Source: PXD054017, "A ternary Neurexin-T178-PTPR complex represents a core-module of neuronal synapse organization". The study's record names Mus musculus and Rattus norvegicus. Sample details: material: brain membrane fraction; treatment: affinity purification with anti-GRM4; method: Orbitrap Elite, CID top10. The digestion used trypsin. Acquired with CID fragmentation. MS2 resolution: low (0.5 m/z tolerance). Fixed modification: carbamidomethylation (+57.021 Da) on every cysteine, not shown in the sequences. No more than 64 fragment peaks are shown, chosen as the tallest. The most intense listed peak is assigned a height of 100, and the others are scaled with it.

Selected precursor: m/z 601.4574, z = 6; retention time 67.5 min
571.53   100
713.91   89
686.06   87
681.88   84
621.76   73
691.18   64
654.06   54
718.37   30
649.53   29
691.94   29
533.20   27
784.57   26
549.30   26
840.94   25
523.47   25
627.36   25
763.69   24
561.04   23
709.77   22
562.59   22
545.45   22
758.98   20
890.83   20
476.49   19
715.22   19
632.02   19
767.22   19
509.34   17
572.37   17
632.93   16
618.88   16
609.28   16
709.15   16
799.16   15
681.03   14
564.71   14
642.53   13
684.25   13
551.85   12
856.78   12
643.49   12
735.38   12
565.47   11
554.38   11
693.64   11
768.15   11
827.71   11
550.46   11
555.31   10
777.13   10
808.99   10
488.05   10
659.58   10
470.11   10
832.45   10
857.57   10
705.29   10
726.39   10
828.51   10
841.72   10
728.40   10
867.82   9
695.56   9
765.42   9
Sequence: IGQDSAYEQEGKVQFVIDAVYAM[Oxidation]GHALHAM[Oxidation]HR
Chance of being right: 0.90
Modified residues: oxidation on M23 and oxidation on M30 | Theoretical neutral mass: 3602.7035 Da | Error: -0.8 ppm | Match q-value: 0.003 | Observed mass: 3602.701 Da | Order not fixed by the main ion series: I1-Y7, E8-K12, V13-Q14, F15-V20, Y21-R32
Fragment matches: 654.06 (b12²⁺) | 691.18 (y18³⁺) | 713.91 (y12²⁺) | 735.38 (b7)